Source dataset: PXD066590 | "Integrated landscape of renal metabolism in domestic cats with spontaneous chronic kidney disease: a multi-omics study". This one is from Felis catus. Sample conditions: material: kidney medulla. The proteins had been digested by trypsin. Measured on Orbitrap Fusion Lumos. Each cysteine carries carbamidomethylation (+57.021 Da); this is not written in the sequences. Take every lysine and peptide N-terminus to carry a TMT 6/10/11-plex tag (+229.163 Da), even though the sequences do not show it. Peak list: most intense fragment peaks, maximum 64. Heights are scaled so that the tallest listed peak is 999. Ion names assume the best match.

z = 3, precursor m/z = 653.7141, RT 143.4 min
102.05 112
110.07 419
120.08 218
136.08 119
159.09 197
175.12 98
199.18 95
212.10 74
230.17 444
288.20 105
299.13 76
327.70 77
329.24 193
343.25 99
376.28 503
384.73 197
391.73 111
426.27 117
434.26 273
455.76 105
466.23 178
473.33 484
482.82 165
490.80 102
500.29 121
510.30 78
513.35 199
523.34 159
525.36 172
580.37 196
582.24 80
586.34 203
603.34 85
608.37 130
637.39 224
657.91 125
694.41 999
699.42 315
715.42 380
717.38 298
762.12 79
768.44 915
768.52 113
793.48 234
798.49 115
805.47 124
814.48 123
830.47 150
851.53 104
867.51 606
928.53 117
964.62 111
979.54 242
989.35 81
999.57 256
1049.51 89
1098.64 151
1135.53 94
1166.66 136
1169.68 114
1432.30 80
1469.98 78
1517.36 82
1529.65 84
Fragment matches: 376.28 (y1), 523.34 (y2), 580.37 (y3), 637.39 (y4), 694.41 (y5), 793.48 (y6), 979.54 (y8), 329.24 (b1), 525.36 (b3), 768.44 (b5), 867.51 (b6), 1166.66 (b9), 102.05 (Imm-E), 120.08 (Imm-F), 230.17 (whole tag)
Best hit: VPVENVLGEVGGGFK (confident)
PTMs: only the fixed ones
Molecular formula: C84[13C]8H149N19[15N]2O25
Mass error: -1.9 ppm
Cleavages seen: 11 of 14
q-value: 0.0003
Source protein: Acyl-CoA dehydrogenase family member 9 (ACAD9, A0ABI7WV24)
Protein positions: 280-294
Species: Felis catus
Observed mass: 1958.120 Da
Stretches of unproven order: P2-V3, E4-N5, G8-E9